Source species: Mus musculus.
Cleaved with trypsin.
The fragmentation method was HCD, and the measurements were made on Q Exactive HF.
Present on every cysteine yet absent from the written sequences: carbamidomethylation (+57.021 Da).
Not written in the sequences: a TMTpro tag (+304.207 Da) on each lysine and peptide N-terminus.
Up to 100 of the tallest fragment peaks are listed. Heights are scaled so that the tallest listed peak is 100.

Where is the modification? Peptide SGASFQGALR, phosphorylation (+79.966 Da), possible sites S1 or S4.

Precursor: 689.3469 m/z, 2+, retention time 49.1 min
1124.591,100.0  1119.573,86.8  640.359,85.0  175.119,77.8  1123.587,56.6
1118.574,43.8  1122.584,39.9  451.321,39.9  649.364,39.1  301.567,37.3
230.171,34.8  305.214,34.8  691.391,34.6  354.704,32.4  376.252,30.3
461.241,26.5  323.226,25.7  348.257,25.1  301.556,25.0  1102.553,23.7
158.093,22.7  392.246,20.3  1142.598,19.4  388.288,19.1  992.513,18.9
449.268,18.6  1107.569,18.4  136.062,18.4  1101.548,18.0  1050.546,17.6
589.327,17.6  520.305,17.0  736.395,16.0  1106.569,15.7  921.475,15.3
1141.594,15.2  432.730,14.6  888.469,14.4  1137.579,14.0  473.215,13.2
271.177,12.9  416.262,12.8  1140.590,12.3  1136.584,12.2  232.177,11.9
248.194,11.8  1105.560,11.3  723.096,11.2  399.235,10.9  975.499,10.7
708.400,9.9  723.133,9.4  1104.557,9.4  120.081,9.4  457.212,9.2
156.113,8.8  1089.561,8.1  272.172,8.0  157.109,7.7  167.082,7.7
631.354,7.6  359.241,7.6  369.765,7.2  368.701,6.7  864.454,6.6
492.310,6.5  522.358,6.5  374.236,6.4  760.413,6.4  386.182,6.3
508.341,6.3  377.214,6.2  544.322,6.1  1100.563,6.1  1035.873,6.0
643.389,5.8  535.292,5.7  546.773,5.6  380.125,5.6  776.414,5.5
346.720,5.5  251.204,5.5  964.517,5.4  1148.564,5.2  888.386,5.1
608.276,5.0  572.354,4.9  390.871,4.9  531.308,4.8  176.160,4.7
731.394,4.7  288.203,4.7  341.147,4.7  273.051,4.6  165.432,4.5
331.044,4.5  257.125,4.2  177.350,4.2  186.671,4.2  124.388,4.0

S4 bears the modification, and the peptide is SGAS(+79.97)FQGALR. Localization to S4 is in line with b1 at 392.246, b2 at 449.268 and b3 at 520.305; localization to S1 is not.

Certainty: 99%
Explained peaks: y1 at 175.119, y2 at 288.203, y3 at 359.241, y4 at 416.262, y5 at 544.322, y6 at 691.391, b1 at 392.246, b2 at 449.268, b3 at 520.305, y1-H2O at 157.109, y1-NH3 at 158.093, y2-NH3 at 271.177, y4-NH3 at 399.235, y7-H3PO4 at 760.413, y9-H3PO4 at 888.469, b4-H3PO4 at 589.327, b5-H3PO4 at 736.395, b6-H3PO4 at 864.454, b7-H3PO4 at 921.475, b8-H3PO4 at 992.513, a3 at 492.310, parent-H3PO4++ at 640.359, internal QGA at 257.125, immonium F at 120.081, tag ion at 305.214